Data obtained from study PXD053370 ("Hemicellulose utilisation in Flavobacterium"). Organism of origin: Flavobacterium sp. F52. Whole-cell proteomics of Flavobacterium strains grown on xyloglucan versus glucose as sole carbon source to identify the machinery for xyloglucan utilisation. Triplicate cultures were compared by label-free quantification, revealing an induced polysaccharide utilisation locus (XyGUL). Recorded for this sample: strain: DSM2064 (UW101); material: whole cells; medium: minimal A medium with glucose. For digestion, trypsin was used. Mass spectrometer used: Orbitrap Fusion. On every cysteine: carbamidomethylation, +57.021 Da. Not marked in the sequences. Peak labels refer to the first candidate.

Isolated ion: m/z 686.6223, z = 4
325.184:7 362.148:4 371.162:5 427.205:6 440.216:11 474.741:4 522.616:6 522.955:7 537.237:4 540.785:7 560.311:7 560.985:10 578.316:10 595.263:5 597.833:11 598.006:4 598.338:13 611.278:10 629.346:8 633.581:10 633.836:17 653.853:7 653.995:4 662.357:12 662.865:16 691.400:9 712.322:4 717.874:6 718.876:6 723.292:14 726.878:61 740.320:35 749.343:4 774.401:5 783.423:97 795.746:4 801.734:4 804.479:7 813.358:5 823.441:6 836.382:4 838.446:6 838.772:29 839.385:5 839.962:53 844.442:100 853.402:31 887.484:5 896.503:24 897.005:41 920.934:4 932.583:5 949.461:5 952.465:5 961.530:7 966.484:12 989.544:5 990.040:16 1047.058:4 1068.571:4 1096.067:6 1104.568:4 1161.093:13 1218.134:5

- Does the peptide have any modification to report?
  No reportable modification.

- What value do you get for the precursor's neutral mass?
  2742.460 Da [(m/z − 1.00728) × 4].

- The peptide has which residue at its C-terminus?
  K, lysine.

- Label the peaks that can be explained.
  internal PIN	325.184
y13+++	522.616
y14+++	560.311
y5	578.316
y10++	597.833
y15+++	598.006
y10++ 13C	598.338
internal PINDNG	611.278
y22++++	633.581
y22++++ 13C	633.836
y11-NH3++	653.853
y11++	662.357
y11++ 13C	662.865
y6	691.400
y12-H2O++	717.874
y12++	726.878
y20+++	774.401
y13++	783.423
y7	804.479
y14++	839.962
y22+++	844.442
y15++	896.503
y15++ 13C	897.005
y8	932.583
b9	952.465
y17++	989.544
y20++	1161.093

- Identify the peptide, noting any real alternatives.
  VIPINDNGELIIEEFDKLLSDKTK, almost certain, 99%